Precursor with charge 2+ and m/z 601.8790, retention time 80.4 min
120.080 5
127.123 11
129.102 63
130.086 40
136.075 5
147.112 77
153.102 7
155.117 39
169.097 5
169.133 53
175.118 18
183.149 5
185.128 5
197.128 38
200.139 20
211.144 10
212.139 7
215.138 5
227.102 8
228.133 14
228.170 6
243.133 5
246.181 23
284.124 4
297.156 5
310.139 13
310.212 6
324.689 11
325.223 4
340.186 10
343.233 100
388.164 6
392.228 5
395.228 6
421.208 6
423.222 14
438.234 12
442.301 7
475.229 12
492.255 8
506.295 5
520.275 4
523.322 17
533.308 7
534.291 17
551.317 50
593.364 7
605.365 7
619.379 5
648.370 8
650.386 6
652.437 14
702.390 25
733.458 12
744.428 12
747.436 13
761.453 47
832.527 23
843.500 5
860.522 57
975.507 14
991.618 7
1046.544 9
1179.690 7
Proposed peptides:
  [Delta:H(2)C(2)]-KGPELPLVPVK, 80%
  none of these, 20%
Observed mass: 1201.743 Da
Interpreted peaks:
- y3+, 343.233
- y1+, 147.112
- y1-H2O+, 129.102
- b8+, 860.522
- int. VP-CO, 169.133
- b5+, 551.317
- b7+, 761.453
- y1-NH3+, 130.086
- b1+, 155.117
- int. VP, 197.128
- a8+, 832.527
- y2+, 246.181
- b5-NH3+, 534.291
- a5+, 523.322
- y6+, 652.437
- a7+, 733.458
- b7-NH3+, 744.428
- b4+, 438.234
- a1+, 127.123
- b6++, 324.689
- int. LP, 211.144
- int. PEL, 340.186
- b6+, 648.370
- int. PE, 227.102
- parent-NH3++, 593.364
- y9+, 991.618
- b2+, 212.139
- y4+, 442.301
- b5-H2O+, 533.308
- int. PLV, 310.212
- b4-NH3+, 421.208
- y2-H2O+, 228.170
- int. EL-CO, 215.138
- b8-NH3+, 843.500
- int. LP-CO, 183.149
- int. EL, 243.133
- y3-H2O+, 325.223
- int. GPE, 284.124

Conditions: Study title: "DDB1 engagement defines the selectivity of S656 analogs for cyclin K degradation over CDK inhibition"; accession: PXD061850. The sample derives from Homo sapiens. Sample conditions: strain: OCI-AML5; material: cells. Protease for the digest: trypsin. MS/MS on Q Exactive HF, fragmentation by HCD.